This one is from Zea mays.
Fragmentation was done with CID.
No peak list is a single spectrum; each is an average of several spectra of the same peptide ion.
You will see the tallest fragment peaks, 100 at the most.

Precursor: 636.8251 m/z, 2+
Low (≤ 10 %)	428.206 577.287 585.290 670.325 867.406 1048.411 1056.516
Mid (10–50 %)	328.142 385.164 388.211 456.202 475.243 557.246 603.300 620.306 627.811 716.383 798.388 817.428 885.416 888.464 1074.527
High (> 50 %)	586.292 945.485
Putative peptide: TPEGATLQSPSGK - 0.99
Modifications: none
Theoretical neutral mass: 1271.6357 Da
Explained intensity: 95%
Bonds covered: 9 of 12
Order taken from the database: P10-K13
Annotated peaks: b3 at 328.142, b4 at 385.164, y4 at 388.211, a5 at 428.206, b5 at 456.202, y5 at 475.243, b6 at 557.246, y12-H2O 2+ at 577.287, y6-H2O at 585.290, y12 2+ at 586.292, y6 at 603.300, prec-H2O 2+ at 627.811, b7 at 670.325, y7 at 716.383, b8 at 798.388, y8 at 817.428, b9-H2O at 867.406, b9 at 885.416, y9 at 888.464, y10 at 945.485, y11-H2O at 1056.516, y11 at 1074.527